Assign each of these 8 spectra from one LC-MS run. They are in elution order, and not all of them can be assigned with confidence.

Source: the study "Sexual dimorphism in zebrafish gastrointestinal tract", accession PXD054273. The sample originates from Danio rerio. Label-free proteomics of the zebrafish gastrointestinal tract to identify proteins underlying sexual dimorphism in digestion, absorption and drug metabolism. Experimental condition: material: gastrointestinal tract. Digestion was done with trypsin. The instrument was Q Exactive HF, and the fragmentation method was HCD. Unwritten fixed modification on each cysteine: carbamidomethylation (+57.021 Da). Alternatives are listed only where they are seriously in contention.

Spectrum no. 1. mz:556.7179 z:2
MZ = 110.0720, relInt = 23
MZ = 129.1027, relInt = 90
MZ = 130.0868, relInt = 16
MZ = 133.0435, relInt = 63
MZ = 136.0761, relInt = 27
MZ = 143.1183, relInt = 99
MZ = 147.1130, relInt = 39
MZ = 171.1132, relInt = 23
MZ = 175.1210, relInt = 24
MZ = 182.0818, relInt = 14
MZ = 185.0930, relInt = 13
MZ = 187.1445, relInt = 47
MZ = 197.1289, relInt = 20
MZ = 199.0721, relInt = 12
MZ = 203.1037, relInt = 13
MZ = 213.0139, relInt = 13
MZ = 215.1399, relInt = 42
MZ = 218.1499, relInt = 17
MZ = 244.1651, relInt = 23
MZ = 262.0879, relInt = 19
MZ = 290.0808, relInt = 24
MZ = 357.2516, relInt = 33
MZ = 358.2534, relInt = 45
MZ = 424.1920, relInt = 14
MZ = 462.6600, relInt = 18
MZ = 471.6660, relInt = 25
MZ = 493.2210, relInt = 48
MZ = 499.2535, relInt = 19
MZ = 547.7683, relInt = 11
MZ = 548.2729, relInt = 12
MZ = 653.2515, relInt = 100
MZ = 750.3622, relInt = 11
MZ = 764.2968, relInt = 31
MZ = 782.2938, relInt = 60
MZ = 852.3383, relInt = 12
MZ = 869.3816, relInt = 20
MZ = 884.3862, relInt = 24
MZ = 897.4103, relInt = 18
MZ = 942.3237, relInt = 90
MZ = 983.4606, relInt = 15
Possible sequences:
1. GICECGTCR (prob. 99%)
PTMs: only the fixed ones; Backbone bonds with an ion: 5 of 8; Organism: Danio rerio; Order not fixed by the main ion series: G1-I2, G6-C8
Explained peaks: 175.1210 is y1; 493.2210 is y4; 653.2515 is y5; 782.2938 is y6; 942.3237 is y7; 471.6660 is y7^2+; 171.1132 is b2; 462.6600 is y7-H2O^2+; 143.1183 is a2; 133.0435 is immonium C(cam)

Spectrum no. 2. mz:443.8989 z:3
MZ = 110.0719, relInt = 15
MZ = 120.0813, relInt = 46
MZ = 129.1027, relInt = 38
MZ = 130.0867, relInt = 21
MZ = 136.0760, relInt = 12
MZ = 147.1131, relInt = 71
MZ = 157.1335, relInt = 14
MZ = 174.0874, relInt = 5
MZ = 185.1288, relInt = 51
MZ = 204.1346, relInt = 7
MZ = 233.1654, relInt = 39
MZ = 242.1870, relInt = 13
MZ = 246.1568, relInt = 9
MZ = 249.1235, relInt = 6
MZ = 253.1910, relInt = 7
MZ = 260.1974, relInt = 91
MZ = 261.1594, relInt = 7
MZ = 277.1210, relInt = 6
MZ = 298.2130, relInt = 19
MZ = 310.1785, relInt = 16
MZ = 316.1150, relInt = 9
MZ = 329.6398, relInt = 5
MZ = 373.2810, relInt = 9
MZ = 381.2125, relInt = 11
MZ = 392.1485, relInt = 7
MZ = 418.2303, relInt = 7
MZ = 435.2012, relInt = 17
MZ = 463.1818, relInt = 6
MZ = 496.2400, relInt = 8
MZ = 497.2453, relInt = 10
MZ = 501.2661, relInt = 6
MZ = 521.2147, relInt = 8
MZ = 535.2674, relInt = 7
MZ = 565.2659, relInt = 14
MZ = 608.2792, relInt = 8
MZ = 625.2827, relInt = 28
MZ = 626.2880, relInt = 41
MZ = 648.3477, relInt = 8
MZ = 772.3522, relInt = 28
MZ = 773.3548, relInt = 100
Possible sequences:
1. NLHTSIVM(+15.99)DVGK (prob. 90%)
PTMs: oxidation on M8; Backbone bonds with an ion: 4 of 11; Organism: Danio rerio; Order not fixed by the main ion series: N1-V7, D9-V10
Explained peaks: 147.1131 is y1; 204.1346 is y2; 418.2303 is y4; 565.2659 is y5; 129.1027 is y1-H2O; 130.0867 is y1-NH3; 501.2661 is y5-CH4SO; 535.2674 is b5-H2O; 648.3477 is b6-H2O; 110.0719 is immonium H

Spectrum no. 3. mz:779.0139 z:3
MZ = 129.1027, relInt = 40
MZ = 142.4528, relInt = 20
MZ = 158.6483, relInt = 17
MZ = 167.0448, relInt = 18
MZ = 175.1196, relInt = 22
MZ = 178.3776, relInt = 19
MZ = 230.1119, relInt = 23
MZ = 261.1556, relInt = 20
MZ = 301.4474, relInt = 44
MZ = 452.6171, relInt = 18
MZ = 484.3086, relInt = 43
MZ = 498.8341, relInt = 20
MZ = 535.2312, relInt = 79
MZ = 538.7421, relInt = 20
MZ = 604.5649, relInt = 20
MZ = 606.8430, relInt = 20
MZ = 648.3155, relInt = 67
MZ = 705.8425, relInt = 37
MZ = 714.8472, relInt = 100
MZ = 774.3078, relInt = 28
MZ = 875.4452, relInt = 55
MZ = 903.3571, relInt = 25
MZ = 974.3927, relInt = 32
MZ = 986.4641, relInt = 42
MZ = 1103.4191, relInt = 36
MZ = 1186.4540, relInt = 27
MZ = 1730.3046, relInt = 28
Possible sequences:
1. ETEHNYEAETQQNIICNNK (prob. 90%)
PTMs: only the fixed ones; Backbone bonds with an ion: 8 of 18; Organism: Danio rerio; Order not fixed by the main ion series: E1-Y6, T10-Q12, N13-I14, C16-N17, N18-K19
Explained peaks: 261.1556 is y2; 535.2312 is y4; 648.3155 is y5; 875.4452 is y7; 774.3078 is b6; 903.3571 is b7; 974.3927 is b8; 1103.4191 is b9; 129.1027 is y1-H2O; 986.4641 is y8-NH3; 1186.4540 is b10-H2O

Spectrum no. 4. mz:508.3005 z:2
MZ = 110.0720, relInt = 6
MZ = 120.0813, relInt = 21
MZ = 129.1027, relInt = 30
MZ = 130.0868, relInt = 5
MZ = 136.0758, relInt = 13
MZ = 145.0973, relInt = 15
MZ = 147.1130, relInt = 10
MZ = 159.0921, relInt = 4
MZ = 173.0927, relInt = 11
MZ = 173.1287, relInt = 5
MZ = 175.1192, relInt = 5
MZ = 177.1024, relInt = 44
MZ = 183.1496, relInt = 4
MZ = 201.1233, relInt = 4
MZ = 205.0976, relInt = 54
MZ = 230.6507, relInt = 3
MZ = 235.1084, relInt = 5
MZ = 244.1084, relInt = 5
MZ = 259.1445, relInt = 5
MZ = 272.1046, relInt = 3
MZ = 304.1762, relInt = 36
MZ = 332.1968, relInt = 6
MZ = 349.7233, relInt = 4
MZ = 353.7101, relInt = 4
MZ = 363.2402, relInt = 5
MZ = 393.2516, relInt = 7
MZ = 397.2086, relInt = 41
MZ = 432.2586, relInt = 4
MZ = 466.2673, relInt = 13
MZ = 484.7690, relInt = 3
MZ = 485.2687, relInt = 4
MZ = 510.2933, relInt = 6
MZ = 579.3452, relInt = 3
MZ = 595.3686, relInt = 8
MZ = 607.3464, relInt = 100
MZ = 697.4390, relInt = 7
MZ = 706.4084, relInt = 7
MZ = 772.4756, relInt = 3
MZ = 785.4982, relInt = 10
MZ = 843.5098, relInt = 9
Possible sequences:
1. TAANIIWVK (prob. 90%)
PTMs: none; Backbone bonds with an ion: 4 of 8; Organism: Danio rerio; Order not fixed by the main ion series: T1-A2, N4-I6, W7-V8
Explained peaks: 147.1130 is y1; 432.2586 is y3; 772.4756 is y6; 843.5098 is y7; 173.0927 is b2; 129.1027 is y1-H2O; 130.0868 is y1-NH3; 145.0973 is a2; 159.0921 is immonium W

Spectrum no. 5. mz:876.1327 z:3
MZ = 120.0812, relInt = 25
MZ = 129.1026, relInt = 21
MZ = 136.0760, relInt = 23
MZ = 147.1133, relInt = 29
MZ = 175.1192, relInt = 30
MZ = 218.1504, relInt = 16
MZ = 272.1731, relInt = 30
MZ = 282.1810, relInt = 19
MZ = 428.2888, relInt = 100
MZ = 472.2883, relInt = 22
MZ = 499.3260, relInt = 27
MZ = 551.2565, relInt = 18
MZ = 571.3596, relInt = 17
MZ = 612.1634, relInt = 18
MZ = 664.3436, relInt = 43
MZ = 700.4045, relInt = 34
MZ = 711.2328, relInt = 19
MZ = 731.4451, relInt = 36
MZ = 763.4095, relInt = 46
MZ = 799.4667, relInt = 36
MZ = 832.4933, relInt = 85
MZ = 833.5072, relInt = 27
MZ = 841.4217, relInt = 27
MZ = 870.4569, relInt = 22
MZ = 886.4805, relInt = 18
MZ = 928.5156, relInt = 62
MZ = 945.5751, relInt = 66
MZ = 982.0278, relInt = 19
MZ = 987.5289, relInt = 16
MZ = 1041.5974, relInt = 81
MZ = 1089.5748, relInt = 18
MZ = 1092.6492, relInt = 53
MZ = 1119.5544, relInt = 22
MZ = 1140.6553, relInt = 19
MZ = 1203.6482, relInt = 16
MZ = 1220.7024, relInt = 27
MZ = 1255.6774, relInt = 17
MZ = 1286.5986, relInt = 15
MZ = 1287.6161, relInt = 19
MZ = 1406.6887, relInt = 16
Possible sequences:
1. LGEHNIVINEGTEQFITSEKVIR (prob. 90%)
PTMs: none; Backbone bonds with an ion: 9 of 22; Order not fixed by the main ion series: L1-N5, I8-E13, S18-I22
Explained peaks: 175.1192 is y1; 731.4451 is y6; 832.4933 is y7; 945.5751 is y8; 1092.6492 is y9; 1220.7024 is y10; 982.0278 is y17^2+; 551.2565 is b5; 664.3436 is b6; 763.4095 is b7; 1406.6887 is b13; 841.4217 is b15^2+; 870.4569 is precursor-NH3^3+; 120.0812 is immonium F
Probable co-eluting peptide: SDM(+15.99)M(+15.99)DVLEVEVSLPR (2+), giving 272.1731 is y2; 472.2883 is y4; 571.3596 is y5; 612.1634 is b5; 700.4045 is y6; 711.2328 is b6; 799.4667 is y7; 928.5156 is y8; 1041.5974 is y9

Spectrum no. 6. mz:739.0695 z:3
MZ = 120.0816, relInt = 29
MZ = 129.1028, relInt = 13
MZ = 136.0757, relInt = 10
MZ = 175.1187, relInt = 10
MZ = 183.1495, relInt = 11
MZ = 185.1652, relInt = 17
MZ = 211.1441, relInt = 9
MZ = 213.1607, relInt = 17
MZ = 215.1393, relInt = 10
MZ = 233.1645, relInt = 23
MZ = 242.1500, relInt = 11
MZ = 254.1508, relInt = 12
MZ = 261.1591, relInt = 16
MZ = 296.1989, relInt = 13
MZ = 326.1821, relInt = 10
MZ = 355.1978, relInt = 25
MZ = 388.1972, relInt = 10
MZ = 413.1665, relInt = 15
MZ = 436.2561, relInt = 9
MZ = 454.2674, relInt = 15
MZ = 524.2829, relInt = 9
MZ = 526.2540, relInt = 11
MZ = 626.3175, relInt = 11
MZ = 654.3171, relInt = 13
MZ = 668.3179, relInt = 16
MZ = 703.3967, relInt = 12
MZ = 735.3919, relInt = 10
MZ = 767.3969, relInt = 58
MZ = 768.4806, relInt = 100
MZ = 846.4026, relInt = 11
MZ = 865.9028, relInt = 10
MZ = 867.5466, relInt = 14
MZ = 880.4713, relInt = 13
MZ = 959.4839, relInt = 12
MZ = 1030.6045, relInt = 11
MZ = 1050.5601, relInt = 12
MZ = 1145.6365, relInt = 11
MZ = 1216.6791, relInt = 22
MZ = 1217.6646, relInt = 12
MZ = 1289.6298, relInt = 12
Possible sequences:
1. ASITVPIPAGQTAQIVFQAM(+15.99)R (prob. 60%)
Explained peaks: 175.1187 is y1; 668.3179 is y5; 767.3969 is y6; 880.4713 is y7; 254.1508 is b3-H2O; 355.1978 is b4-H2O; 454.2674 is b5-H2O; 436.2561 is internal PIPAG; 120.0816 is immonium F

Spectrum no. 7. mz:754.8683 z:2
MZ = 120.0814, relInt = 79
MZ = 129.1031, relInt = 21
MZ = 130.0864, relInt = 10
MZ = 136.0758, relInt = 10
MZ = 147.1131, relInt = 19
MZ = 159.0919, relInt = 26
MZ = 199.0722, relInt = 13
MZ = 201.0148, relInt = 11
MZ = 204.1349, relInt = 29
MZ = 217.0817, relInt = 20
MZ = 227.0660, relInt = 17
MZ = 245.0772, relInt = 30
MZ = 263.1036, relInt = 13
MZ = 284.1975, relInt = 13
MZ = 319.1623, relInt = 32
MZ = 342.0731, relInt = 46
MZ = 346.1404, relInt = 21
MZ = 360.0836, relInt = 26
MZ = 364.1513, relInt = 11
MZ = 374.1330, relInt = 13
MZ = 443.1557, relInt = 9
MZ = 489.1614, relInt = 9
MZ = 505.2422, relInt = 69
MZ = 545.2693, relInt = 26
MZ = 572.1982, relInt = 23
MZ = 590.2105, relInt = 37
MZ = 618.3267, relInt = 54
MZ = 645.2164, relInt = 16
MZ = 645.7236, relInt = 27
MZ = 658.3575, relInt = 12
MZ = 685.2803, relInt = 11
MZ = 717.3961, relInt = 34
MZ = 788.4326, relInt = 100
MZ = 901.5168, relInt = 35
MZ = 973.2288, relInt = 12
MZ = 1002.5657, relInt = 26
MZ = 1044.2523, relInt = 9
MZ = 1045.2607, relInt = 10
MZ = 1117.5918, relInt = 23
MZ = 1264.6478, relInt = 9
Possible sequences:
1. EDFDTIAVIWDGK (prob. 99%)
PTMs: none; Backbone bonds with an ion: 11 of 12; Organism: Danio rerio; Order not fixed by the main ion series: E1-D2
Explained peaks: 147.1131 is y1; 204.1349 is y2; 319.1623 is y3; 505.2422 is y4; 618.3267 is y5; 717.3961 is y6; 788.4326 is y7; 901.5168 is y8; 1002.5657 is y9; 1117.5918 is y10; 245.0772 is b2; 129.1031 is y1-H2O; 130.0864 is y1-NH3; 227.0660 is b2-H2O; 374.1330 is b3-H2O; 489.1614 is b4-H2O; 590.2105 is b5-H2O; 217.0817 is a2; 364.1513 is a3; 263.1036 is internal DF; 284.1975 is internal IAV; 120.0814 is immonium F; 159.0919 is immonium W

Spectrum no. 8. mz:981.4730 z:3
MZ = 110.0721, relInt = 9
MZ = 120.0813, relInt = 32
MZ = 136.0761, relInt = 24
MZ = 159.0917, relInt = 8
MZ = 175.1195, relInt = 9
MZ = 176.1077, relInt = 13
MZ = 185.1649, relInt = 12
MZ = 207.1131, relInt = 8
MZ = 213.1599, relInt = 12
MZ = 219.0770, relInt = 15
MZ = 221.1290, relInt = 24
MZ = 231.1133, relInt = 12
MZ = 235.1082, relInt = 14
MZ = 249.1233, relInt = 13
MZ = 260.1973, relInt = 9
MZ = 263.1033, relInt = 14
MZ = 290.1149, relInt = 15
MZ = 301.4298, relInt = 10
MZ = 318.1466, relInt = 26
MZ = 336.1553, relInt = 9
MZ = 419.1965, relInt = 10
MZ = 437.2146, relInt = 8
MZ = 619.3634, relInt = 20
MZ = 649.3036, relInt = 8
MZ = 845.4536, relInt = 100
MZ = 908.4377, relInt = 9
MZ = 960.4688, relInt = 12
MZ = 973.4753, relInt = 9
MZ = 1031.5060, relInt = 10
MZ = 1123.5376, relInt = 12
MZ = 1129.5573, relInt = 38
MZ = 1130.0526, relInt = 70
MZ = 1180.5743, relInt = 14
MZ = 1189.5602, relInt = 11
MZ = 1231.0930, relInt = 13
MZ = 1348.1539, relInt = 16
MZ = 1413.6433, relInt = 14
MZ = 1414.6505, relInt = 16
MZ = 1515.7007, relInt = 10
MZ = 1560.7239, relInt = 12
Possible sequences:
1. FTSFTTPGIIYHCDLSAADPEPTVFR (prob. 90%)
PTMs: only the fixed ones; Backbone bonds with an ion: 8 of 25; Organism: Danio rerio; Order not fixed by the main ion series: F1-T2, F4-T6, P7-A17, P20-E21, P22-F25
Explained peaks: 175.1195 is y1; 619.3634 is y5; 845.4536 is y7; 960.4688 is y8; 1031.5060 is y9; 1129.5573 is y20^2+; 249.1233 is b2; 336.1553 is b3; 1560.7239 is y14-NH3; 231.1133 is b2-H2O; 318.1466 is b3-H2O; 221.1290 is a2; 207.1131 is internal SF-CO; 235.1082 is internal SF; 110.0721 is immonium H; 120.0813 is immonium F; 136.0761 is immonium Y; 1130.0526 is y20^2+ 13C